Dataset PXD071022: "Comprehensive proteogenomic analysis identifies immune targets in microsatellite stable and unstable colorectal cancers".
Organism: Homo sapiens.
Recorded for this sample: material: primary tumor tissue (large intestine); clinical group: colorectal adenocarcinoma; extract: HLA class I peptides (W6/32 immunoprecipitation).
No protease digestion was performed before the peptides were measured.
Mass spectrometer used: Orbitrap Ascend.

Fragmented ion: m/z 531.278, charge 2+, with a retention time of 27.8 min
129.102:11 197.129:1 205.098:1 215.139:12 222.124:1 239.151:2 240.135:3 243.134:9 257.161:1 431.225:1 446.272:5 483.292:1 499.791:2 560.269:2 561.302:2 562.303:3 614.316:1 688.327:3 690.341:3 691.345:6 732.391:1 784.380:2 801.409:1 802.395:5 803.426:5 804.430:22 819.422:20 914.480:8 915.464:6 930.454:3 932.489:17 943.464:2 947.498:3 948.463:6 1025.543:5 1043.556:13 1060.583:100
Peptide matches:
1) IESTKNEQL 99%
Backbone bonds with an ion: 5 of 8
Protein match: Guanylate-binding protein 4 (GBP4, Q96PP9)
Residues: 597-605
Organism: Homo sapiens
Observed mass: 1060.541 Da
Order taken from the database: T4-E7
What each peak is: 732.391 is y6, 819.422 is y7, 948.463 is y8, 243.134 is b2, 802.395 is b7, 930.454 is b8, 614.316 is y5-NH3, 801.409 is y7-H2O, 784.380 is b7-H2O, 215.139 is a2, 431.225 is int STKN
Probably co-isolated: KQLEDGRTL (2+, m/z 530.29): 257.161 is b2, 446.272 is y4, 561.302 is y5, 690.341 is y6, 803.426 is y7